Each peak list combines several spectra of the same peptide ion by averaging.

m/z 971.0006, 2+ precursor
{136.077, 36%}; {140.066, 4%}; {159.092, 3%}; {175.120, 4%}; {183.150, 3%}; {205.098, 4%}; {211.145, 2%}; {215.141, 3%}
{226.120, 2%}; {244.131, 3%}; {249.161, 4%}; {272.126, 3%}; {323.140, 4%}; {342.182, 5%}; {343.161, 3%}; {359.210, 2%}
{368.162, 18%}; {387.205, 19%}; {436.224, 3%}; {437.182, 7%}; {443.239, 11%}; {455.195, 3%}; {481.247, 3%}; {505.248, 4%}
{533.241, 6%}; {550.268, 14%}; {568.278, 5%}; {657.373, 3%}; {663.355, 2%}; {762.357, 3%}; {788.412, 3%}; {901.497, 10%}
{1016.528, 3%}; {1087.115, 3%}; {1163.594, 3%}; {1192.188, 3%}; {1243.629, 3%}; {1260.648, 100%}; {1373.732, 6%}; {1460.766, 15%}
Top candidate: GFYISIPFDLMTIGPNR - 99%
Molecular formula: C91H137N21O24S; Taxon: Escherichia coli
Peak assignments: 175.120 y1, 443.239 y4, 657.373 y6, 788.412 y7, 901.497 y8, 1016.528 y9, 1163.594 y10, 1260.648 y11, 1373.732 y12, 1460.766 y13, 205.098 b2, 368.162 b3, 481.247 b4, 568.278 b5, 1243.629 y11-NH3, 550.268 b5-H2O, 663.355 b6-H2O, 183.150 IP-CO internal, 211.145 IP internal, 215.141 TI internal, 136.077 imm Y

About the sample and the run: The origin of the sample is Escherichia coli. The technique used to fragment the peptides was HCD.